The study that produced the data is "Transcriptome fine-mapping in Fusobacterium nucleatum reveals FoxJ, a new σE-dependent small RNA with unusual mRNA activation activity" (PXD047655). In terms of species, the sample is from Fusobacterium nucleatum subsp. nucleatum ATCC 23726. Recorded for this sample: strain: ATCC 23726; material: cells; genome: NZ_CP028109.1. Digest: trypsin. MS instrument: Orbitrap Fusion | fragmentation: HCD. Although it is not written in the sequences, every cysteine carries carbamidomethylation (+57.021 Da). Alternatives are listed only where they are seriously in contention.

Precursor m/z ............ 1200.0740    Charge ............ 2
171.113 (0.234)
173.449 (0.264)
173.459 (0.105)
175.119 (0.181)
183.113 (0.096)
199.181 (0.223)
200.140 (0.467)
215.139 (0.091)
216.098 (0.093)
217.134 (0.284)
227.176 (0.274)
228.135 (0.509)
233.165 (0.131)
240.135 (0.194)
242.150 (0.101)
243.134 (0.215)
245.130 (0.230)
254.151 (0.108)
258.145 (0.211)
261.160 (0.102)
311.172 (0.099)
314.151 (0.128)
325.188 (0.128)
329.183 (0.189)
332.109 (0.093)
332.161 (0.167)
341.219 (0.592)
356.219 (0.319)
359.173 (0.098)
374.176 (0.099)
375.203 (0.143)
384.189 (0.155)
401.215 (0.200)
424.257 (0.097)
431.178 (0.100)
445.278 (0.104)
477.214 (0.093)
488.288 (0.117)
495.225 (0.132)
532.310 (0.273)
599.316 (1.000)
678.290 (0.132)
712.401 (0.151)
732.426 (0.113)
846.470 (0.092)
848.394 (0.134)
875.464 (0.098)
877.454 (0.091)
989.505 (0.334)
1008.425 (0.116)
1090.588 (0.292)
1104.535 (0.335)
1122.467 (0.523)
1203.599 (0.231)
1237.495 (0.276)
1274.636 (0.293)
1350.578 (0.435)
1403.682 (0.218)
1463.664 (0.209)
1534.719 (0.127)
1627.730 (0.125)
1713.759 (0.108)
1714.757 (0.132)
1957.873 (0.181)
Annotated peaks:
ion	m/z
b4	341.219
y9	1122.467
y11	1350.578
y10	1237.495
b2	171.113
y12	1463.664
y16	1957.873
int. PFS	332.161
y7	848.394
int. PFSY	495.225
y14 isotope	1714.757
y5	678.290
int. PFS-H2O	314.151
b14-NH3	1534.719
y8	1008.425
y14	1713.759
int. AIG	242.150
b5-H2O	424.257
Peptide: VAIGTPFSYILDNCGINREEM [confident]
Modified residues: only the fixed ones
Calculated monoisotopic mass: 2398.1297 Da
Cleavages seen: 11 of 20
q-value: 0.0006
Protein match: Ion-translocating oxidoreductase complex subunit C (rnfC, D5RF80)
Location: 306-326
Termini: one end was not made by the enzyme
Stretches of unproven order: V1-A2, I3-G4, P6-F7, S8-Y9, G15-I16, N17-M21